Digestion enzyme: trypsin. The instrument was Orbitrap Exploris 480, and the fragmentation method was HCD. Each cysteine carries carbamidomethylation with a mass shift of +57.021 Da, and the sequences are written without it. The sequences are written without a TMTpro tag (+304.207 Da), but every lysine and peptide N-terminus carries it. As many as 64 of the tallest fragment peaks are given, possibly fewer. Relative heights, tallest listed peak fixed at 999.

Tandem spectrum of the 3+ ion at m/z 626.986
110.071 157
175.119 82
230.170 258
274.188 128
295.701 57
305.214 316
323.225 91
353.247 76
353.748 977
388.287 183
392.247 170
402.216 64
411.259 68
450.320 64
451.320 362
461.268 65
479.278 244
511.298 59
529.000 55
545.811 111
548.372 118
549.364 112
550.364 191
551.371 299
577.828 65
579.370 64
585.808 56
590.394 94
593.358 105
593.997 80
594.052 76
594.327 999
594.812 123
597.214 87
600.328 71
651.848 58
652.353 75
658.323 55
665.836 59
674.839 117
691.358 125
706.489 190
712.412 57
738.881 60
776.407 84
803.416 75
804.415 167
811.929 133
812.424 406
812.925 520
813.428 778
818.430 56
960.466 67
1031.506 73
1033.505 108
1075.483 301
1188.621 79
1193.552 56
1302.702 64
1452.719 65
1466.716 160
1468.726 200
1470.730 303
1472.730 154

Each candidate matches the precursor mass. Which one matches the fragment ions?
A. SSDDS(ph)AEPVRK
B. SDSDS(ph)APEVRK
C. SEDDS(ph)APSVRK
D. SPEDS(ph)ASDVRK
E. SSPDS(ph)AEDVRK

E - SSPDS(ph)AEDVRK. The b and y ion matches total 6 for A, 5 for B, 4 for C, 5 for D and 8 for E.

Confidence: 99%
Fragment annotation: 594.327: p-H3PO4³⁺, 353.748: y3²⁺, 451.320: y1, 305.214: cleaved tag, 1075.483: b8-H3PO4, 479.278: b2, 706.489: y3, 392.247: b1, 691.358: b4, 545.811: y7-H3PO4²⁺, 590.394: y2-NH3, 652.353: y9-H3PO4²⁺+i, 411.259: y4²⁺, 960.466: b7-H3PO4, 461.268: b2-H2O, 1302.702: y9-H3PO4, 511.298: y6²⁺, 665.836: b10-H3PO4²⁺, 651.848: y9-H3PO4²⁺, 295.701: y2-NH3²⁺